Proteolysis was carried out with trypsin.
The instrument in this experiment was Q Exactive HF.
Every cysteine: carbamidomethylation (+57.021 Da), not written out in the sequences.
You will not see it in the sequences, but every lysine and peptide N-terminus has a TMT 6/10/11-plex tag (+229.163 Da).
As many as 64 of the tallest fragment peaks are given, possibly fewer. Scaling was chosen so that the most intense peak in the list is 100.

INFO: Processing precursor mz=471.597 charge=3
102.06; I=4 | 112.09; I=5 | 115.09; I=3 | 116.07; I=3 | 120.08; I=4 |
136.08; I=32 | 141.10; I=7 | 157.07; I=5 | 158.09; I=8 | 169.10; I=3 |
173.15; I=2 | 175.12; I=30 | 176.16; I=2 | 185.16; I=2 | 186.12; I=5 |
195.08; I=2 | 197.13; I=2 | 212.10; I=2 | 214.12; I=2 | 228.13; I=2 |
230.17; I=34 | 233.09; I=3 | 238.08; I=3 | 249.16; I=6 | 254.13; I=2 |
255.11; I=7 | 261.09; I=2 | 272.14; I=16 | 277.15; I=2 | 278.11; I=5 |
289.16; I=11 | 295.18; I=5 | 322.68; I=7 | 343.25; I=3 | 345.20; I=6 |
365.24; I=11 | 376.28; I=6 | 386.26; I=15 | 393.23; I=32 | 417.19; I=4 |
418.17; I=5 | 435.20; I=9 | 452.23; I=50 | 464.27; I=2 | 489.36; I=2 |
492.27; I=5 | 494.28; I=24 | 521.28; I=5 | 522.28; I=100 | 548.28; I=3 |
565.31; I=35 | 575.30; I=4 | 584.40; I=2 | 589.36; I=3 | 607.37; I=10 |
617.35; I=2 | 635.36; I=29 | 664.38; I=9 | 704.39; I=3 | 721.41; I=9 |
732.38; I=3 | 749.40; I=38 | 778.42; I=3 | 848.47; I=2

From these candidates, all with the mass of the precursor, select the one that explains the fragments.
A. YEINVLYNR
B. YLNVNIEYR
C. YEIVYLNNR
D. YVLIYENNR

A (YEINVLYNR). For the b and y ions, the match counts are 11 for A, 2 for B, 6 for C and 3 for D.

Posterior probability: 99%
Fragment assignments: 102.06 is Imm-E, 112.09 is Imm-R-NH3, 136.08 is Imm-Y, 158.09 is y1-NH3, 175.12 is y1, 186.12 is int(NV-CO), 214.12 is int(NV), 228.13 is int(IN), 230.17 is intact tag, 249.16 is int(LY-CO), 272.14 is y2-NH3, 277.15 is int(LY), 278.11 is int(YN), 289.16 is y2, 365.24 is a1, 393.23 is b1, 435.20 is y3-NH3, 452.23 is y3, 494.28 is a2, 522.28 is b2, 548.28 is y4-NH3, 565.31 is y4, 607.37 is a3, 617.35 is b3-H2O, 635.36 is b3, 664.38 is y5, 721.41 is a4, 732.38 is b4-NH3, 749.40 is b4, 778.42 is y6, 848.47 is b5